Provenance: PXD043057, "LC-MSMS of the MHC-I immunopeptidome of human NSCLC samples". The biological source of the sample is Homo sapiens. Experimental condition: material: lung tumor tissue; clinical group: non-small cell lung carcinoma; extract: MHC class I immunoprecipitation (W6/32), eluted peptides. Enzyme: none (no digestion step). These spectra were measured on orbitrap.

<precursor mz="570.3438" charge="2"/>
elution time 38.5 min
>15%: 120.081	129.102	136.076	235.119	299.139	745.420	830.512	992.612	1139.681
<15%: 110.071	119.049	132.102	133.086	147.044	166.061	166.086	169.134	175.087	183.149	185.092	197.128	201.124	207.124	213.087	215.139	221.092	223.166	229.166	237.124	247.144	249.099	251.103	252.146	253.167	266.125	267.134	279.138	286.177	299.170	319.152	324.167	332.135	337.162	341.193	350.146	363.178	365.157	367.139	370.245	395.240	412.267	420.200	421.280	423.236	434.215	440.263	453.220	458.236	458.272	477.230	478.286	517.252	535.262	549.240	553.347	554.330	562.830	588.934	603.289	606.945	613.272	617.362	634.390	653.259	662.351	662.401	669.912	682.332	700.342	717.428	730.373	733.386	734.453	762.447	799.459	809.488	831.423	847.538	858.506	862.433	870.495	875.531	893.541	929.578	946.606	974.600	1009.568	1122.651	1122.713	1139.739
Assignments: y1 (166.086) | y5 (662.401) | y6 (799.459) | y7 (870.495) | b4 (478.286) | b5 (634.390) | b6 (762.447) | b7 (875.531) | b8 (974.600) | y2-H2O (247.144) | y8-NH3 (1009.568) | b2-NH3 (253.167) | b5-NH3 (617.362) | b6-NH3 (745.420) | b7-NH3 (858.506) | a6 (734.453) | a7 (847.538) | a8 (946.606) | parent (1139.681) | immonium H (110.071) | immonium F (120.081)
Proposed sequence: IRAHRQLVF [0.99]
Modifications: none
Theoretical neutral mass: 1138.6723 Da
Explained intensity: 31%
Bond coverage: 7 of 8
From protein: Stabilin-1 (STAB1, Q9NY15)
Precursor neutral mass: 1138.673 Da
Residues the ladder does not order: I1-R2